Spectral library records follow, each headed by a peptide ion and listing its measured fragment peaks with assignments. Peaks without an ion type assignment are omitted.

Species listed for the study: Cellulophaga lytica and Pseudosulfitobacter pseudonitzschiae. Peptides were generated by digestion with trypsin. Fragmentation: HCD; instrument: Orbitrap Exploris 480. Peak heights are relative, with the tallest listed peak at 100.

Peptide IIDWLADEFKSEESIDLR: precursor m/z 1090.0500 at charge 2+
* 1891.919 [6] (b(16))
* 1651.807 [11] (y(14))
* 1538.734 [45] (y(13))
* 1467.701 [23] (y(12))
* 1352.675 [22] (y(11))
* 1223.640 [26] (y(10))
* 1103.550 [4] (b(9))
* 1081.533 [12] (parent-NH3²⁺)
* 1081.046 [7] (parent-H2O²⁺)
* 1076.562 [23] (y(9))
* 1033.502 [11] (y(17)²⁺)
* 977.469 [37] (y(16)²⁺ M+1)
* 976.964 [24] (y(16)²⁺)
* 956.475 [6] (b(8))
* 948.463 [39] (y(8))
* 919.958 [37] (y(15)²⁺ M+1)
* 919.455 [25] (y(15)²⁺)
* 861.424 [14] (y(7))
* 827.429 [9] (b(7))
* 826.406 [10] (y(14)²⁺)
* 770.380 [8] (y(13)²⁺ M+1)
* 769.873 [7] (y(13)²⁺)
* 732.388 [8] (y(6))
* 712.393 [5] (b(6))
* 641.363 [11] (b(5))
* 613.374 [6] (a(5))
* 603.348 [13] (y(5))
* 528.281 [37] (b(4))
* 516.316 [4] (y(4))
* 500.289 [27] (a(4))
* 486.232 [12] (int(DWLA))
* 415.195 [21] (int(IDW))
* 403.229 [9] (y(3))
* 342.204 [35] (b(3))
* 302.114 [11] (int(DW))
* 288.203 [100] (y(2))
* 274.119 [9] (int(DW-CO))
* 227.176 [8] (b(2))
* 199.182 [15] (a(2))
* 175.119 [12] (y(1))
* 159.092 [12] (imm(W))
Estimated confidence: confident, 99%

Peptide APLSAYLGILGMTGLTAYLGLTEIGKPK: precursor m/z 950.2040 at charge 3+
* 1560.892 [19] (y(15))
* 1390.808 [55] (y(13))
* 1289.743 [53] (y(12))
* 1274.748 [25] (y(12)-NH3 M+2)
* 1273.749 [24] (y(12)-NH3 M+1)
* 1272.743 [16] (y(12)-NH3)
* 1218.710 [52] (y(11))
* 1187.659 [19] (b(12))
* 1123.641 [19] (y(22)²⁺)
* 1067.606 [37] (y(21)²⁺ M+1)
* 1067.110 [23] (y(21)²⁺)
* 1055.650 [50] (y(10))
* 999.583 [28] (b(10))
* 982.554 [37] (y(19)²⁺ M+1)
* 982.048 [28] (y(19)²⁺)
* 942.565 [100] (y(9))
* 925.527 [36] (y(18)²⁺)
* 886.516 [45] (b(9))
* 885.537 [19] (y(8))
* 772.447 [36] (y(7))
* 716.397 [28] (b(7))
* 671.411 [18] (y(6))
* 603.314 [31] (b(6))
* 440.252 [22] (b(5))
* 429.282 [33] (y(4))
* 369.213 [26] (b(4))
* 351.202 [28] (b(4)-H2O)
* 282.183 [21] (b(3))
* 244.167 [29] (y(2))
* 169.098 [28] (b(2))
* 141.102 [20] (a(2))
* 136.076 [35] (imm(Y))
* 129.103 [35] (y(1)-H2O)
Estimated confidence: confident, 99%

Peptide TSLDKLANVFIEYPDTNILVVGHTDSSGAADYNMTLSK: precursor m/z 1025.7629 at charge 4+
* 1494.804 [5] (b(13))
* 1450.184 [15] (y(27)²⁺ M+1)
* 1449.690 [6] (y(27)²⁺)
* 1441.180 [6] (y(27)-NH3²⁺)
* 1385.661 [22] (y(26)²⁺ M+1)
* 1385.170 [8] (y(26)²⁺)
* 1344.621 [5] (y(13))
* 1331.715 [13] (b(12))
* 1304.129 [100] (y(25)²⁺ M+1)
* 1303.632 [48] (y(25)²⁺)
* 1295.135 [9] (y(25)-NH3²⁺)
* 1202.680 [5] (b(11))
* 1198.092 [10] (y(23)²⁺ M+1)
* 1197.588 [6] (y(23)²⁺)
* 1170.553 [4] (y(11))
* 1089.595 [29] (b(10))
* 1072.571 [7] (b(10)-NH3)
* 1042.485 [5] (y(9))
* 1033.999 [13] (y(20)²⁺ M+1)
* 1033.505 [9] (y(20)²⁺)
* 971.451 [6] (y(8))
* 942.527 [33] (b(9))
* 927.425 [4] (y(18)²⁺)
* 924.110 [11] (y(26)³⁺ M+1)
* 923.769 [5] (y(26)³⁺)
* 869.754 [14] (y(25)³⁺ M+1)
* 869.427 [7] (y(25)³⁺)
* 856.436 [16] (y(7))
* 843.458 [13] (b(8))
* 729.415 [7] (b(7))
* 666.865 [7] (b(12)²⁺ M+1)
* 666.365 [7] (b(12)²⁺)
* 658.372 [6] (b(6))
* 654.345 [7] (int(PDTNIL))
* 601.843 [8] (b(11)²⁺)
* 579.322 [5] (y(5))
* 545.301 [19] (b(5))
* 541.259 [11] (int(PDTNI))
* 471.767 [17] (b(9)²⁺)
* 448.280 [6] (y(4))
* 428.178 [7] (int(PDTN))
* 390.202 [7] (int(FIE))
* 261.160 [5] (int(FI))
* 243.134 [9] (int(IE))
* 234.144 [5] (y(2))
* 233.165 [6] (int(FI-CO))
* 136.076 [30] (imm(Y))
* 129.102 [5] (y(1)-H2O)
* 120.081 [34] (imm(F))
Estimated confidence: confident, 99%